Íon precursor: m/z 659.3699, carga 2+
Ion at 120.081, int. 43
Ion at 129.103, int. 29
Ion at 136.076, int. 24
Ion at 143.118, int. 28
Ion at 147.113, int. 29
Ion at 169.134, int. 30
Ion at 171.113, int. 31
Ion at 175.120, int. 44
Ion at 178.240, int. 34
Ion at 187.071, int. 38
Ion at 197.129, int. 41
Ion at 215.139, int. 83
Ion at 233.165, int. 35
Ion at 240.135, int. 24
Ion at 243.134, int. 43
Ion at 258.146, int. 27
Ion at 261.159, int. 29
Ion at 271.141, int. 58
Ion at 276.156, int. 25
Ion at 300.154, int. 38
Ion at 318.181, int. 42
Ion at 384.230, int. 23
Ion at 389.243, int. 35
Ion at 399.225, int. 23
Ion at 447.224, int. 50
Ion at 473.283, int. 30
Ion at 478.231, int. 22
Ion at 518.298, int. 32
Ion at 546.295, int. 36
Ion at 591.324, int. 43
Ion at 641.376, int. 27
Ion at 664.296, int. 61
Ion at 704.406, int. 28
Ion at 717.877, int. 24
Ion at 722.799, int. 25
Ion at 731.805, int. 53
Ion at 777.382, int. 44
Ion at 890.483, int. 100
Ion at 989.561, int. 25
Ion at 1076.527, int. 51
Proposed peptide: GLGTVWLGVYPR
Match probability: 99%
Next best: none close
Modifications: none
Monoisotopic mass: 1316.7241 Da
Share of listed intensity explained: 25%
Cleavages seen: 6 of 11
Neutral mass: 1316.725 Da
Fragment assignments:
- 175.120: y1
- 591.324: y5
- 704.406: y6
- 890.483: y7
- 989.561: y8
- 171.113: b2
- 143.118: a2
- 240.135: GTV-H2O internal
- 258.146: GTV internal
- 136.076: immonium Y
Probably co-isolated: EIGELIADAMEK, charge 2, m/z 659.83; its peaks: y1 147.113, b2 243.134, y2 276.156, b3 300.154, y4 478.231, y6 664.296, y7 777.382, y10 1076.527

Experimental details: Sample source (organism): Moorella thermoacetica ATCC 39073. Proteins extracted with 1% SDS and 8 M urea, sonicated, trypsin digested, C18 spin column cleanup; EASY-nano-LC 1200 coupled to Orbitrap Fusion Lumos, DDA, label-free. Sample details: strain: ATCC 39073. The enzyme used for digestion was trypsin. Fragment spectra were generated by HCD and measured on Orbitrap Fusion Lumos.